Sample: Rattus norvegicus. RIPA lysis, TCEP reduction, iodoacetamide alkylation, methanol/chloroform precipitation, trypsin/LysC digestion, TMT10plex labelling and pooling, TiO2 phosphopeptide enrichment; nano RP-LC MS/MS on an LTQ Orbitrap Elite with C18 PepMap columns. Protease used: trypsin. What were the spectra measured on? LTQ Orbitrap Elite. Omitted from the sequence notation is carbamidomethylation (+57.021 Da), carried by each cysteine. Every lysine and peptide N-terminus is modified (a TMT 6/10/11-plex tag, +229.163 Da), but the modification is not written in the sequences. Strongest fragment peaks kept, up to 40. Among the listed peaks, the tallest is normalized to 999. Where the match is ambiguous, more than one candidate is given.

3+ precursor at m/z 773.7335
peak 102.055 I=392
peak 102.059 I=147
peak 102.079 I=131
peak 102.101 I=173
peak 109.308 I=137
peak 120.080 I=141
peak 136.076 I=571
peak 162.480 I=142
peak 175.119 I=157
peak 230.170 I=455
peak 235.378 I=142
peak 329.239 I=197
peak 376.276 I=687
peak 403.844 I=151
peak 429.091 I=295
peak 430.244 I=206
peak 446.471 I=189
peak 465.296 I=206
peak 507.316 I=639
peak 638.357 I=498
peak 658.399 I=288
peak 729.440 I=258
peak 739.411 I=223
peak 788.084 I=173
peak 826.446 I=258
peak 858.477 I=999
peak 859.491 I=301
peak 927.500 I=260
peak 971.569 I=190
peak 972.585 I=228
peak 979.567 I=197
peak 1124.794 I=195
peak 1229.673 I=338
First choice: VISEAELEEYTSTMMK (prob. 99%)
Modified residues: only the fixed ones
Backbone bonds with an ion: 11 of 15
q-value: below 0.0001
Peaks accounted for:
102.055: immonium E
136.076: immonium Y
230.170: intact tag
329.239: b1
376.276: y1
507.316: y2
638.357: y3
658.399: b4
729.440: b5
739.411: y4
826.446: y5
858.477: b6
927.500: y6
971.569: b7